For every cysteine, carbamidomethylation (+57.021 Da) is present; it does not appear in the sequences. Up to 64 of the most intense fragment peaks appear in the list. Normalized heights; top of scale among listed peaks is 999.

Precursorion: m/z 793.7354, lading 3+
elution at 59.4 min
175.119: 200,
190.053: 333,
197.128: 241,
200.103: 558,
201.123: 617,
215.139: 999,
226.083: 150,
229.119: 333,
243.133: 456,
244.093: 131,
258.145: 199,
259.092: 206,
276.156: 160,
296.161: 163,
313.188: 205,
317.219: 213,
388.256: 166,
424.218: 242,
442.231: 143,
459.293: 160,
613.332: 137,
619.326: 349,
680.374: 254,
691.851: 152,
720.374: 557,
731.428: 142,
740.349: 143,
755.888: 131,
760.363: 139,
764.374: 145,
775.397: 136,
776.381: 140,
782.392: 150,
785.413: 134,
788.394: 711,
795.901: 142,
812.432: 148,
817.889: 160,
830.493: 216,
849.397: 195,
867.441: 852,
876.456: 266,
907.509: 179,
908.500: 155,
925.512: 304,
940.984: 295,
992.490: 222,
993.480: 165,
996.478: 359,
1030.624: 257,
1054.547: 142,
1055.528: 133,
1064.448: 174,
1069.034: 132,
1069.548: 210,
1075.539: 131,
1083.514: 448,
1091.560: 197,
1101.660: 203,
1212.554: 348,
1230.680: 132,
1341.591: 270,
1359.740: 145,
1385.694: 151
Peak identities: y3 at 317.219, y4 at 388.256, y5 at 459.293, y6 at 619.326, y7 at 720.374, y8 at 867.441, y9 at 996.478, y10 at 1083.514, y11 at 1212.554, y12 at 1341.591, y19(2+) at 1069.034, b2 at 243.133, b4 at 442.231, b8 at 925.512, b3-18 at 296.161, b4-18 at 424.218, b8-18 at 907.509, a2 at 215.139, int. AQ at 200.103, int. EE at 259.092, int. IAQ at 313.188
Proposed peptides:
- EIAQLKNQLEESEFTCAAAVK	0.99
Modifications: only the fixed ones | Precursor mass error: +2.3 ppm | Backbone bonds with an ion: 13 of 20 | Residues the ladder does not order: E1-I2, A3-Q4, L5-Q8, A19-K21

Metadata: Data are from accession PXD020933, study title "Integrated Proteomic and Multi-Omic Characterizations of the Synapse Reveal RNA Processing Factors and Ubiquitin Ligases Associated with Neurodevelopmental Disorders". Species listed for the study: Homo sapiens and Mus musculus. Sample details: strain: hiPSC-derived induced neurons; material: induced neurons; time: 3 weeks; extract: postsynaptic density fraction. The protease here was trypsin. For these measurements the instrument was Q Exactive and fragmentation was done by HCD.